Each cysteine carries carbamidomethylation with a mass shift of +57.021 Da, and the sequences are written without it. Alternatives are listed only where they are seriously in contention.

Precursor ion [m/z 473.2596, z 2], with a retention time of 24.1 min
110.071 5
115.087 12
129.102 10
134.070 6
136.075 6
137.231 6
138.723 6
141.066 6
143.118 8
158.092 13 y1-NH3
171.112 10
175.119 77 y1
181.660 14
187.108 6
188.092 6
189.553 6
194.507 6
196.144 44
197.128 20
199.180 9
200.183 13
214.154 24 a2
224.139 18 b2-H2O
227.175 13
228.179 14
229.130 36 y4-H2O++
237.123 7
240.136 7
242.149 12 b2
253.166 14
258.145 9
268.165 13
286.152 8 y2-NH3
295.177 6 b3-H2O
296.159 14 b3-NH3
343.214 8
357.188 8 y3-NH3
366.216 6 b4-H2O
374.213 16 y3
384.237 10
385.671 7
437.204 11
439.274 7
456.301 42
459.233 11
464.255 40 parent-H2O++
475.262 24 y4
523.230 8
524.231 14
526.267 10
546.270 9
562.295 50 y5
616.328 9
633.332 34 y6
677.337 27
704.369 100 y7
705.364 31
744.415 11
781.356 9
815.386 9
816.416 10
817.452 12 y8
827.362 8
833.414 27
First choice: QLAASTAQR, 99%
PTMs: none; Theoretical neutral mass: 944.5039 Da; Precursor mass error: +0.7 ppm; Bond coverage: 7 of 8; Measured neutral mass: 944.505 Da; Residues whose order the peaks leave open: A7-Q8

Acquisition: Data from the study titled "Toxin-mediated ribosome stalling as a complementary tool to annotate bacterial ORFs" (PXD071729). This sample is of Mycobacterium tuberculosis H37Rv origin. Digestion was done with trypsin. Spectra from Orbitrap Eclipse.